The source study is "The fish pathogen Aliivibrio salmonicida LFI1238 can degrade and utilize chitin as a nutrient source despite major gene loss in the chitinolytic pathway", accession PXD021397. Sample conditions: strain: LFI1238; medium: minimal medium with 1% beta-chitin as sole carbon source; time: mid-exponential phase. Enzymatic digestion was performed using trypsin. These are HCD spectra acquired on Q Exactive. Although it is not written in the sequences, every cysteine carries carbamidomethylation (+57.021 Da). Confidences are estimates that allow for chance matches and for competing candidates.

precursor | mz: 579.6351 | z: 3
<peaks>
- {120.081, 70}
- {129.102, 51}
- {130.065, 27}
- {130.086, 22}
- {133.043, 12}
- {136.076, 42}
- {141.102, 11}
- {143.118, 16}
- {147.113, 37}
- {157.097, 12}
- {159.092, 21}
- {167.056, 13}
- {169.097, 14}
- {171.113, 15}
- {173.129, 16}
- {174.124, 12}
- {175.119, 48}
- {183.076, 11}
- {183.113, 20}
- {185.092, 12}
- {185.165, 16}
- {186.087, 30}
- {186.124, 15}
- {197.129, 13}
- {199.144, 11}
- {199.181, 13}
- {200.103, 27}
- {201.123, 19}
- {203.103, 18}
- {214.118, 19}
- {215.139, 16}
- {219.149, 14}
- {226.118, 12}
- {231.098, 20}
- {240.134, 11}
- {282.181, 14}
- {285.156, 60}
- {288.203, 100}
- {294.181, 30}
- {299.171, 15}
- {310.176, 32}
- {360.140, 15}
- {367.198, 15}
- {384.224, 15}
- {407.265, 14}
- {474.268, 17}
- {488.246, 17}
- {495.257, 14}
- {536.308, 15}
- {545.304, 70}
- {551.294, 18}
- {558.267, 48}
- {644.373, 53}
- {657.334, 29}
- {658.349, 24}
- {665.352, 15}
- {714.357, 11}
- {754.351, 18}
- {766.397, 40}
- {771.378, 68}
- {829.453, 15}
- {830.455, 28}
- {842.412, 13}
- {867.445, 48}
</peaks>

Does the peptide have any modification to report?
No, nothing to report.

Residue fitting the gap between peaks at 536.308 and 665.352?
gap=129.044; residue=glutamate (E); residue mass=129.043

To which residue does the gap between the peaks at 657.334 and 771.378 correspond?
Gap 114.044: asparagine (N), residue mass 114.043.

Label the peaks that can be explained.
147.113 [y(1)]; 294.181 [y(2)]; 407.265 [y(3)]; 536.308 [y(4)]; 665.352 [y(5)]; 766.397 [y(6)]; 867.445 [y(7)]; 186.124 [b(2)]; 558.267 [b(5)]; 657.334 [b(6)]; 771.378 [b(7)]; 129.102 [y(1)-H2O]; 130.086 [y(1)-NH3]; 169.097 [b(2)-NH3]; 754.351 [b(7)-NH3]; 360.140 [internal-TEE]; 120.081 [F immonium]; 159.092 [W immonium]

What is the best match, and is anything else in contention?
KGDAWVNVTTEELFK - 0.99

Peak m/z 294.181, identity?
The identity of the m/z 294.181 peak is y(2): the last 2 residues (FK), charge 1+.